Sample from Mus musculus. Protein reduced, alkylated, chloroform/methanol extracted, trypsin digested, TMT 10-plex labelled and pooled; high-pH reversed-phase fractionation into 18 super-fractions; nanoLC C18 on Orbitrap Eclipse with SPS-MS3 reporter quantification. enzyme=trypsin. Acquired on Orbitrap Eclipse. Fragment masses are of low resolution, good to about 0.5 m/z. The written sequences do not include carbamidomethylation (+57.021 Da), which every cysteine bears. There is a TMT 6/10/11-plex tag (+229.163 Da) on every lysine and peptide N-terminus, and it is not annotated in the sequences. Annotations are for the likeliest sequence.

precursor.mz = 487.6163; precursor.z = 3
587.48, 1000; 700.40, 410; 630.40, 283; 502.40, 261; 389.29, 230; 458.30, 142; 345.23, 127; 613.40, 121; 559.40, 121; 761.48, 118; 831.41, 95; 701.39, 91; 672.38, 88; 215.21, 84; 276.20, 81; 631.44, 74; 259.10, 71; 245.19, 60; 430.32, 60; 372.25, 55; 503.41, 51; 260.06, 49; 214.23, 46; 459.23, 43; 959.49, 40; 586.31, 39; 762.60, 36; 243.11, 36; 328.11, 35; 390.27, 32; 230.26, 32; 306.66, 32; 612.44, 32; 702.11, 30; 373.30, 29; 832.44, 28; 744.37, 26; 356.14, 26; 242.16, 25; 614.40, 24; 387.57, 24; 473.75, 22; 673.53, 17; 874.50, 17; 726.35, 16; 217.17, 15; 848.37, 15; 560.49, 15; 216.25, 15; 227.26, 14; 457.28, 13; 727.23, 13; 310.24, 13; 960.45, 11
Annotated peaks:
b3	587.48
b4	700.40
y5	630.40
y4	502.40
y3	389.29
b2	458.30
b1	345.23
y5-NH3	613.40
y6	761.48
b5	831.41
b4 M+1	701.39
a4	672.38
y2	276.20
y5 M+1	631.44
a2	430.32
y4 M+1	503.41
b2 M+1	459.23
b6	959.49
y6 M+1	762.60
y3 M+1	390.27
y5-H2O	612.44
b5 M+1	832.44
y5-NH3 M+1	614.40
y7	874.50
b6 M+1	960.45
Possible sequences:
#1 DLEIMQILTR	99%
Modifications: only the fixed ones | Formula: C61[13C]4H114N15[15N]O19S | Theoretical neutral mass: 1459.8271 Da | Mass error: -0.0 ppm | Intensity explained: 78% | Cleavages seen: 8 of 9 | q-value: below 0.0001 | From protein: Caspase-7 (Casp7, P97864) | Protein's organism: Mus musculus | Residues whose order the peaks leave open: T9-R10